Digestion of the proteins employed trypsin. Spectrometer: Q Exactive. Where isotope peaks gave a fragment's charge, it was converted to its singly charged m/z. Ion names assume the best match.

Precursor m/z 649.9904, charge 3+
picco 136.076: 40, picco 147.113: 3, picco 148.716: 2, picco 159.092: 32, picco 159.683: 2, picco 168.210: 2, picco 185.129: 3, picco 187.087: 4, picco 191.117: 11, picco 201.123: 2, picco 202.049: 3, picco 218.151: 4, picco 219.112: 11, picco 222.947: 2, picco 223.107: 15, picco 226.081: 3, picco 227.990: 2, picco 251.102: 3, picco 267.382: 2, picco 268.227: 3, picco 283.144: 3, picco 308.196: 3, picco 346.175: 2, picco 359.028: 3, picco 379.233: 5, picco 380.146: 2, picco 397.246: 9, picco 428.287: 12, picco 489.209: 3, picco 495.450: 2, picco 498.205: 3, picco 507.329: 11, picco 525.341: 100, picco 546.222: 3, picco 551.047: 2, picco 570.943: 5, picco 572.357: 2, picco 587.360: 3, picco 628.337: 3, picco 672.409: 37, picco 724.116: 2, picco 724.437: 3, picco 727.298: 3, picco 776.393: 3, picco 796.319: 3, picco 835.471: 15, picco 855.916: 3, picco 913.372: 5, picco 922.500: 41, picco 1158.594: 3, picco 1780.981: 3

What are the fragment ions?
y5	525.341
y8	922.500
imm(Y)	136.076
y6	672.409
imm(W)	159.092
internal-SY-CO	223.107
y7	835.471
y4	428.287
b2	219.112
a2	191.117
b7	913.372
internal-PPLA	379.233
y2	218.151
b6	727.298
internal-SY	251.102
internal-PPL	308.196
internal-LA	185.129
b5-H2O	546.222
y1	147.113
y2-NH3	201.123
internal-TDY	380.146

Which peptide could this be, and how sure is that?
1. FAETDYWLSYFPPLAK: 99%

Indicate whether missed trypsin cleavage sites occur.
Zero.

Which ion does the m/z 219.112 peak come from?
What appears at m/z 219.112 is b2, namely the first 2 residues (FA), charge 1+.